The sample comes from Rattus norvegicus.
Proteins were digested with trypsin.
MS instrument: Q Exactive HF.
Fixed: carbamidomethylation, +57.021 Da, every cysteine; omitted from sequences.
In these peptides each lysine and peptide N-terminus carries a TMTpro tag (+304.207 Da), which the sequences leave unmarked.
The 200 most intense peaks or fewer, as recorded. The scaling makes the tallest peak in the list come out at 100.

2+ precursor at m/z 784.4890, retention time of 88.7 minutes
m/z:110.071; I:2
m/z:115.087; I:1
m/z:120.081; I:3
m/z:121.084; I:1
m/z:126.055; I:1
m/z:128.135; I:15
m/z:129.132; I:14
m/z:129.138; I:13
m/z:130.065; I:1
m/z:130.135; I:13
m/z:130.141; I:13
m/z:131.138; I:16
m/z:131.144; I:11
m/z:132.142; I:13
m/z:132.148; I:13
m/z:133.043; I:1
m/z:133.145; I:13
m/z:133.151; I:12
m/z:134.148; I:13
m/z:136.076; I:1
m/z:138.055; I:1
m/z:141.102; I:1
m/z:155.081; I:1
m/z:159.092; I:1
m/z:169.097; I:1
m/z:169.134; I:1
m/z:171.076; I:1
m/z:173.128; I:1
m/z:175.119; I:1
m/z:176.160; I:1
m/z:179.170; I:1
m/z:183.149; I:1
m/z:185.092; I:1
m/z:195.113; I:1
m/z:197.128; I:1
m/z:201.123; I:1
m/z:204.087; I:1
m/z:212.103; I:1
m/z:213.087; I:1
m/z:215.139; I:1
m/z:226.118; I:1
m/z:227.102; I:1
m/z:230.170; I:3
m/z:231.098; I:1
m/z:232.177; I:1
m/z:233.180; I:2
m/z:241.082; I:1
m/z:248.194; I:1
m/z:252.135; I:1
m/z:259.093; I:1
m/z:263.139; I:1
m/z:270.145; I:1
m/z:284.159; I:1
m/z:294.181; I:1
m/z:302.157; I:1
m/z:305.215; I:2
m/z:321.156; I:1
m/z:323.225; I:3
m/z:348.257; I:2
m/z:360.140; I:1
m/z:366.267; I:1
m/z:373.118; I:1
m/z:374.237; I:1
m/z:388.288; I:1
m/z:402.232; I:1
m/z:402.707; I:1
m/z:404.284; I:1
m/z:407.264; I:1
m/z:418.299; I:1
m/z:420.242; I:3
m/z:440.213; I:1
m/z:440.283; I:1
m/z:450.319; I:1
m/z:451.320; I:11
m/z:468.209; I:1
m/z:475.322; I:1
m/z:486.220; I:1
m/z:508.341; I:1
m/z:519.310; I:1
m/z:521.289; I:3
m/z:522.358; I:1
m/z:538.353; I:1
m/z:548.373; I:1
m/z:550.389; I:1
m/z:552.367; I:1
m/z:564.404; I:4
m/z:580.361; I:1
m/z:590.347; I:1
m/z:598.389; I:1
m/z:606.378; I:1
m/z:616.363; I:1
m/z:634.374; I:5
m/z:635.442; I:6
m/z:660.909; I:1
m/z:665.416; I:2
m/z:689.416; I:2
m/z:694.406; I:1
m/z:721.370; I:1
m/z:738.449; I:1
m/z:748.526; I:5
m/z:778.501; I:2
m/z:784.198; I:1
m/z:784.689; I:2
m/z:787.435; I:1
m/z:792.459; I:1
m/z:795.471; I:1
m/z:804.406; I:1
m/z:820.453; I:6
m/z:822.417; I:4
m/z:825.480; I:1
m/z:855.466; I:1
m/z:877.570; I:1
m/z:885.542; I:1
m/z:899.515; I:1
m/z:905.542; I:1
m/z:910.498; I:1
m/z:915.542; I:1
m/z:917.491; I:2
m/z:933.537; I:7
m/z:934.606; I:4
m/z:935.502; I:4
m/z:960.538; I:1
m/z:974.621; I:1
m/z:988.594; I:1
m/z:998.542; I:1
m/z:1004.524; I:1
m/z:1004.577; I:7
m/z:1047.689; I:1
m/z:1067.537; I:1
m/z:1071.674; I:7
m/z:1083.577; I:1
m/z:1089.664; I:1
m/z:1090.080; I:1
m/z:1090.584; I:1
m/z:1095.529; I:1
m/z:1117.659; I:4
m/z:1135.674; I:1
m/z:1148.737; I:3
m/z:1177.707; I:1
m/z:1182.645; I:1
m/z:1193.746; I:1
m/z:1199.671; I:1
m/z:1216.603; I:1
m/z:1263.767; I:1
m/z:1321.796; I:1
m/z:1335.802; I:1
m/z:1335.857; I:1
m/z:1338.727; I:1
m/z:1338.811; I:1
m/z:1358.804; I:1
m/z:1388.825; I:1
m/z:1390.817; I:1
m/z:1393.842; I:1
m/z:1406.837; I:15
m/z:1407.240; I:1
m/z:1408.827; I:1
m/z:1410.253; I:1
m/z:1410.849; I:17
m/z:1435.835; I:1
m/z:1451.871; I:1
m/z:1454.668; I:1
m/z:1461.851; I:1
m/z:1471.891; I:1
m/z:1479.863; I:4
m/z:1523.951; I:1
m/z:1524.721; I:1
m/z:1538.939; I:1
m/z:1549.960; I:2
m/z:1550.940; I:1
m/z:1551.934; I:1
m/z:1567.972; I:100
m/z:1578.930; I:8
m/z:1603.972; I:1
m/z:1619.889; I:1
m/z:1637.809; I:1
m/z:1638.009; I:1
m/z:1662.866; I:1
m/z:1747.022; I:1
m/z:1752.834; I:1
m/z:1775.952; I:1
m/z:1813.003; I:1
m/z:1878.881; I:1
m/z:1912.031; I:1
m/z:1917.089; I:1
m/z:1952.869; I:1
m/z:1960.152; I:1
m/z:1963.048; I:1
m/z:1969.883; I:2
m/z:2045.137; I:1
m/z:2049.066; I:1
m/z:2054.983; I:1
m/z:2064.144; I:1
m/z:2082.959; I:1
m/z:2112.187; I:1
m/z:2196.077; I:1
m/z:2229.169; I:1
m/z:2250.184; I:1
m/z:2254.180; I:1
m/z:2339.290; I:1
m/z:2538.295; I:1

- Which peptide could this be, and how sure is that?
  DTLWLALK
Conf.: 99%

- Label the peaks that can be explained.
  y1 = 451.320 | y2 = 564.404 | y3 = 635.442 | y4 = 748.526 | y5 = 934.606 | y6 = 1047.689 | y7 = 1148.737 | b1 = 420.242 | b2 = 521.289 | b3 = 634.374 | b4 = 820.453 | b5 = 933.537 | b6 = 1004.577 | b7 = 1117.659 | b3-H2O = 616.363 | a3 = 606.378 | a4 = 792.459 | a5 = 905.542 | a7 = 1089.664 | p = 1567.972 | imm(W) = 159.092 | whole tag = 305.215 | reporter = 128.135 | reporter = 129.132 | reporter = 129.138 | reporter = 130.135 | reporter = 130.141 | reporter = 131.138 | reporter = 131.144 | reporter = 132.142 | reporter = 132.148 | reporter = 133.145 | reporter = 133.151 | reporter = 134.148

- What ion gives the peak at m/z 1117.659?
  m/z 1117.659 corresponds to b7, i.e. the first 7 residues (DTLWLAL), charge 1+.